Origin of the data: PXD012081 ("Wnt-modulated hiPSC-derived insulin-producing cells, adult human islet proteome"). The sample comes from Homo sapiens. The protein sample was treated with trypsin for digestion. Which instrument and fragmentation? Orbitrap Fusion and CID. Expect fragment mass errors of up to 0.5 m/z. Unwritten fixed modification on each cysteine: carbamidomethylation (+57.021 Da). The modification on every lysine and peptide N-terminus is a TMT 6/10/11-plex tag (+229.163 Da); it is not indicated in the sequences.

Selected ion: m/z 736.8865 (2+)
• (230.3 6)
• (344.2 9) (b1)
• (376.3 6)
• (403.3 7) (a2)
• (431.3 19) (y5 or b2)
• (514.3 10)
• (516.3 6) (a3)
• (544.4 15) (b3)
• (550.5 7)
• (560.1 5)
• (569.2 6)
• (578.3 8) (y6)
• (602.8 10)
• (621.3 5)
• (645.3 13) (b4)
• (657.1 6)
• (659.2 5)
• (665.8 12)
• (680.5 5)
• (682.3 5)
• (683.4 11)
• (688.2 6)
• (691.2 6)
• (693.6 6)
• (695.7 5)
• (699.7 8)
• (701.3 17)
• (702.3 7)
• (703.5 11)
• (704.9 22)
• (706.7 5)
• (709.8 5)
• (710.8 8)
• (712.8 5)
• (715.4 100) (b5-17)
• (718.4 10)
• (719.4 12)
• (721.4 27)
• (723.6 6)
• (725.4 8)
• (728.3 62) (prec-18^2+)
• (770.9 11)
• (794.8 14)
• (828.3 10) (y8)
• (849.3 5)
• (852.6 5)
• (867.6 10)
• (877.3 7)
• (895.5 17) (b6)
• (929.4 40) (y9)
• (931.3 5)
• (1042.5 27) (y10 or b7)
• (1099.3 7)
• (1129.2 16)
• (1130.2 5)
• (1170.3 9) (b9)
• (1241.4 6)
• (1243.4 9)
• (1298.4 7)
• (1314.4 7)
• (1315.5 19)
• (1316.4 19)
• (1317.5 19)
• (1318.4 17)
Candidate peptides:
- NSITSYFGAAGR 99%
Chemical formula: C62[13C]4H102N17[15N]O20; Theoretical neutral mass: 1471.7622 Da; Precursor error: -2.6 ppm; Intensity explained: 43%; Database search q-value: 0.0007; Source protein: Metal-response element-binding transcription factor 2 (MTF2, Q9Y483); Position in protein: 550-561; Protein's organism: Homo sapiens; Measured neutral mass: 1471.758 Da